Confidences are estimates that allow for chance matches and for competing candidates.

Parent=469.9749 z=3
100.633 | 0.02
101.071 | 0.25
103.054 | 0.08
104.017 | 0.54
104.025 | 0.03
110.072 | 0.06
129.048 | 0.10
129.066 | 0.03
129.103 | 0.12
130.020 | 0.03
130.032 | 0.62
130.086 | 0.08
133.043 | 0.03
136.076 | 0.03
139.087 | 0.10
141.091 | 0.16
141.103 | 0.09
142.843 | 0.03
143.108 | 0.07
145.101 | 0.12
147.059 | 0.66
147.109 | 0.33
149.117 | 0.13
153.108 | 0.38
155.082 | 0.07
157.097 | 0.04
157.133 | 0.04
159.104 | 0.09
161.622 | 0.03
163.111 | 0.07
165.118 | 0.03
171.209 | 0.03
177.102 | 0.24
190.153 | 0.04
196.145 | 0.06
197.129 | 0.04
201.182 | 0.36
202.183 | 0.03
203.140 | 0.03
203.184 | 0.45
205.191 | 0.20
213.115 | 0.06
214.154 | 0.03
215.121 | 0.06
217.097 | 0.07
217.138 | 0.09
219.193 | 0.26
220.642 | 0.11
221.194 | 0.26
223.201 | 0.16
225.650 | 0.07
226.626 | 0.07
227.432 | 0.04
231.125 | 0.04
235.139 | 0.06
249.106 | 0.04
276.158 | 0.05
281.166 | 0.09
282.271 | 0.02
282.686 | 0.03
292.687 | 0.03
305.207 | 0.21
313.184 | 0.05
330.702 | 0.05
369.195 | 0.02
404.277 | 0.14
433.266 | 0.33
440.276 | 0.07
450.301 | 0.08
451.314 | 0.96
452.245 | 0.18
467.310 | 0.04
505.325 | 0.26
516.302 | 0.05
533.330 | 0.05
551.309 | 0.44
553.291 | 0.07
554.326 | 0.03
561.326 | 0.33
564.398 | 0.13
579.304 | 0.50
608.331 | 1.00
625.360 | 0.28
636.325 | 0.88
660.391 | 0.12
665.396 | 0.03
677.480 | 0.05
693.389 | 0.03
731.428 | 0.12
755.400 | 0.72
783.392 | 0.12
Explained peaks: y1 (451.314) | y2 (564.398) | y3 (677.480) | b1 (433.266) | b2 (561.326) | b3 (660.391) | b4 (731.428) | a2 (533.330) | Imm-Q (101.071) | cleaved tag (305.207)
Possible peptides: {"[iTRAQ8plex]-QQVALLK[iTRAQ8plex]": "good, 90%"}
PTMs: an iTRAQ 8-plex tag on the N-terminus and an iTRAQ 8-plex tag on K7 | Chemical formula: C50[13C]14H114N16[15N]2O16 | Precursor error: -3.0 ppm | Bond coverage: 6 of 6 | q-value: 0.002 | Measured neutral mass: 1406.903 Da | Order taken from the database: none

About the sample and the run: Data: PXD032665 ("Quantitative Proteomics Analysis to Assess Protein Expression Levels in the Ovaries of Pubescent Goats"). Taxonomy: Capra hircus. Conditions of this sample: strain: Anhui white goat; material: ovary; itraq mix: prepubertal and pubertal ovaries. Enzyme used for proteolysis: trypsin. MS instrument: Q Exactive HF.